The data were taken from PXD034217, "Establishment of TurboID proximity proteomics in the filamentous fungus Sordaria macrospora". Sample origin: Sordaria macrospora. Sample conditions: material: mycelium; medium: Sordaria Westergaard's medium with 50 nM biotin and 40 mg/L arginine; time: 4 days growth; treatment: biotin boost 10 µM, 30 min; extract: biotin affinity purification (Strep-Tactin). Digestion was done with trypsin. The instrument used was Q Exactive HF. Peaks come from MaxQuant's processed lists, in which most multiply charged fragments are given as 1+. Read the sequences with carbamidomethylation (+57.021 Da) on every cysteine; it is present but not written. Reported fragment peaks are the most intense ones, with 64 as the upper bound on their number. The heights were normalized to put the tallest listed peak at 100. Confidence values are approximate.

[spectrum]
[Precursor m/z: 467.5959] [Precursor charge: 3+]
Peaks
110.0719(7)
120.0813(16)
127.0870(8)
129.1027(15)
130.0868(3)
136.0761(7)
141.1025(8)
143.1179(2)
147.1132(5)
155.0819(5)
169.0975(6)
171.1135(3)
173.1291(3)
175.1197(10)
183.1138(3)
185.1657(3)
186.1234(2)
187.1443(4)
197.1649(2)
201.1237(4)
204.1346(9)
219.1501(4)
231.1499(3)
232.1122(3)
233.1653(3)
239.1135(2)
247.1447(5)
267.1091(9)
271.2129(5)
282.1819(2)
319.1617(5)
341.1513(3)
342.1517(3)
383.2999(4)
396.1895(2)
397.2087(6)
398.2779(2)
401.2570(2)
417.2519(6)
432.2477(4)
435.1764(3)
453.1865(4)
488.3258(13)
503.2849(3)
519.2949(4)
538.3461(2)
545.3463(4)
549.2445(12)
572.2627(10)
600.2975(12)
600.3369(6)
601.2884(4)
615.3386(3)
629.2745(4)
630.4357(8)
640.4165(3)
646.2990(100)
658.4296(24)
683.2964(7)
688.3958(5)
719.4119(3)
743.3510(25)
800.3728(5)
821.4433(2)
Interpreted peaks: {"y1 +R": 175.1197, "y5": 549.2445, "y6 +P": 646.2990, "y7 +P": 743.3510, "y8 +G": 800.3728, "b4": 488.3258, "b6 +IG": 658.4296, "y6-NH3": 629.2745, "b6-H2O": 640.4165, "a6": 630.4357, "int. GP-CO": 127.0870, "int. IG-CO": 143.1179, "int. GP": 155.0819, "int. IG": 171.1135, "int. VF-CO": 219.1501, "int. VF": 247.1447, "int. VFIG": 417.2519, "immonium F": 120.0813}
Top candidate: KIVFIGPPGS(fo)AMR, 80%
Precursor neutral mass: 1399.766 Da